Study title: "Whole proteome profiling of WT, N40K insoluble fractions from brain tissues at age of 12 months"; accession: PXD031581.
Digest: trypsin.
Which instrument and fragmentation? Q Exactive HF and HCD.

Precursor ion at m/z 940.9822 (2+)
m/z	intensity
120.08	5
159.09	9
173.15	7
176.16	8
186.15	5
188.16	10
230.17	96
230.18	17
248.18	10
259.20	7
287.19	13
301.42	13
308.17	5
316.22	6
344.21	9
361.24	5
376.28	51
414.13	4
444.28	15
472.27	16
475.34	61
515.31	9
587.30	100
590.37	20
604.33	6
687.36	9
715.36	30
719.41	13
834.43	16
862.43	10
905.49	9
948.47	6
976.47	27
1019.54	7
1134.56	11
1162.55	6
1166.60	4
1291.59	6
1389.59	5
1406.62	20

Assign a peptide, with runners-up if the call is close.
#1 [TMT6plex]-GGQDQFNWEDVK[TMT6plex], 99%

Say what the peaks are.
y1 = 376.28; y2 = 475.34; y3 = 590.37; y4 = 719.41; y5 = 905.49; y6 = 1019.54; y7 = 1166.60; b1 = 287.19; b2 = 344.21; b3 = 472.27; b4 = 587.30; b5 = 715.36; b6 = 862.43; b7 = 976.47; b8 = 1162.55; b9 = 1291.59; b10 = 1406.62; b10-NH3 = 1389.59; a1 = 259.20; a2 = 316.22; a3 = 444.28; a5 = 687.36; a6 = 834.43; a7 = 948.47; a8 = 1134.56; Imm-F = 120.08; Imm-W = 159.09; intact tag = 230.17